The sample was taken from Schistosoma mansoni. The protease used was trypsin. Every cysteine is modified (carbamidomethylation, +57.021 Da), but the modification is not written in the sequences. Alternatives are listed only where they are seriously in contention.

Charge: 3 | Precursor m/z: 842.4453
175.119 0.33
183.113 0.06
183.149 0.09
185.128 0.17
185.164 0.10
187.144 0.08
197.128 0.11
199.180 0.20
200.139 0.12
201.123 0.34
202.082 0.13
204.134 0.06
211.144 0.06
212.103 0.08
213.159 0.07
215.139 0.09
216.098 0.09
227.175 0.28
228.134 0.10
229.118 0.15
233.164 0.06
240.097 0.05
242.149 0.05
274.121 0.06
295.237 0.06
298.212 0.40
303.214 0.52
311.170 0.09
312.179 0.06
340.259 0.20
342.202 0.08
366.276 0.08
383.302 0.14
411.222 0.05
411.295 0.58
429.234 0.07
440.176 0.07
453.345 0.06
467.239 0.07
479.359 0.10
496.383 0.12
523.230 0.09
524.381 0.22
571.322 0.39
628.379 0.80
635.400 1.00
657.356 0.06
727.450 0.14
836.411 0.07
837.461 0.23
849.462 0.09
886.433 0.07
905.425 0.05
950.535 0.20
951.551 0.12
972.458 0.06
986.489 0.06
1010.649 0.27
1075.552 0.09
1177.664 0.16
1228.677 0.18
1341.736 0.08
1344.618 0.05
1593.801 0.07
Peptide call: TVLDLINYCQQNILSDPLIHR
Confidence in the match: 90%
PTMs: only the fixed ones | Elemental formula: C111H181N31O34S | Matched intensity: 26% | Precursor neutral mass: 2524.314 Da
Peaks accounted for:
mz,ion
635.400,y(5)+
201.123,b(2)+
175.119,y(1)+
837.461,y(7)+
950.535,y(8)+
1177.664,y(10)+
342.202,internal-LDL
429.234,b(4)+
1593.801,y(13)+
183.113,b(2)-H2O+
312.179,y(2)+
411.222,b(4)-H2O+